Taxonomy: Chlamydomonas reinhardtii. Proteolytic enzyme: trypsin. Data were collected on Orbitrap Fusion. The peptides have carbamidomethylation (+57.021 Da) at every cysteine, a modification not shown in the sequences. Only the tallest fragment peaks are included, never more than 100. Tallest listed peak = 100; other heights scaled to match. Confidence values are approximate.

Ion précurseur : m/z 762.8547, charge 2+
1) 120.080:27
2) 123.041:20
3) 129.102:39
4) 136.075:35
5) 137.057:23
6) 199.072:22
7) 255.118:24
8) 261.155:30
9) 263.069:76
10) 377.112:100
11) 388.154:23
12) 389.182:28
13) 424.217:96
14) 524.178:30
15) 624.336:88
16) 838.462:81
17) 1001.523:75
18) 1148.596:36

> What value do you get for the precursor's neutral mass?
The neutral mass is 1523.695 Da, from (m/z − 1.00728) × 2.

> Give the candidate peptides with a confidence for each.
M[Oxidation]DNFYTLTVYNK, confident

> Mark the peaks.
120.080 imm(F), 129.102 y1-H2O, 136.075 imm(Y), 199.072 b2-CH4SO, 261.155 y2, 263.069 b2, 377.112 b3, 424.217 y3, 524.178 b4, 624.336 y5, 838.462 y7, 1001.523 y8, 1148.596 y9

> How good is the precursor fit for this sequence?
m/z (calc) = 762.8556; error = -1.2 ppm.